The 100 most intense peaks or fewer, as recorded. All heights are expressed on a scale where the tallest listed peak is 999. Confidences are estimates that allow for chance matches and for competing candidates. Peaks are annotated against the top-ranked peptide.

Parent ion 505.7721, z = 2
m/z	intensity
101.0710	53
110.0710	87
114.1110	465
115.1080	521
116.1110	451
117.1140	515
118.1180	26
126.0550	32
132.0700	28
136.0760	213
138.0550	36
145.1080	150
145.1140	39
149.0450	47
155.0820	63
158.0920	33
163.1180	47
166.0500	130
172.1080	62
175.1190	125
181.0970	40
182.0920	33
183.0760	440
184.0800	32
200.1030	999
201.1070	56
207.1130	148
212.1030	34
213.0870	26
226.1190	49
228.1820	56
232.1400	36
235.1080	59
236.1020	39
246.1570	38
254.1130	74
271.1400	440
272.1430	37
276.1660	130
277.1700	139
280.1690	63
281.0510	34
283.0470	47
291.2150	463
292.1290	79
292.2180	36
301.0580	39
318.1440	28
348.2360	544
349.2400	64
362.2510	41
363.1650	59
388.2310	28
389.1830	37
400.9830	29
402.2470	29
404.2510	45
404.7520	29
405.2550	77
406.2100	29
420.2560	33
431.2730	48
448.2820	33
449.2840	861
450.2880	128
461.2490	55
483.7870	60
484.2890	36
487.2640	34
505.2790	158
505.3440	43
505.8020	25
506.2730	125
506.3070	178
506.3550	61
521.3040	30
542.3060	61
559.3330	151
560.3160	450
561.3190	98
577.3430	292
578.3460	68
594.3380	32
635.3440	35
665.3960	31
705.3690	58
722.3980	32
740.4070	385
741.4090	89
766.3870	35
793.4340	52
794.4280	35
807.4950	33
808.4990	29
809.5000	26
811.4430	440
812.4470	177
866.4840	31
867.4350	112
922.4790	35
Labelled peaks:
101.07,immonium Q
114.11,reporter ion
115.11,reporter ion
116.11,reporter ion
117.11,reporter ion
118.12,reporter ion iso1
136.08,immonium Y
145.11,tag ion
172.11,a2
182.09,b2-H2O
183.08,b2-NH3
184.08,b2-NH3 iso1
200.10,b2
201.11,b2 iso1
207.11,internal AY-CO
235.11,internal AY
254.11,b3-NH3
271.14,b3
272.14,b3 iso1
280.17,y4-H2O++
291.22,y1
292.13,internal YQ
292.22,y1 iso1
348.24,y2
349.24,y2 iso1
363.17,internal QAY
431.27,y3-H2O
449.28,y3
450.29,y3 iso1
461.25,y7-H2O++
559.33,y4-H2O
560.32,y4-NH3
561.32,y4-NH3 iso1
577.34,y4
578.35,y4 iso1
722.40,y5-H2O
740.41,y5
741.41,y5 iso1
793.43,y6-H2O
811.44,y6
812.45,y6 iso1
922.48,y7-NH3
ID: AQAYQTGK[+144.1021], probability 0.99
Modified residues: an iTRAQ 4-plex tag on K8 | Chemical formula: C41[13C]3H71N12[15N]O14 | Theoretical neutral mass: 1009.5314 Da | Bonds covered: 6 of 7 | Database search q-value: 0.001 | Protein match: Endoplasmin (Hsp90b1, P08113) | Taxon: Mus musculus | Precursor neutral mass: 1009.530 Da

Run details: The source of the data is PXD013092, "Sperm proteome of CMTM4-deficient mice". Taxonomy: Mus musculus. Conditions of this sample: material: sperm; itraq mix: Cmtm4 knockout and wild type. Digestion protease: trypsin. The data come from Q Exactive.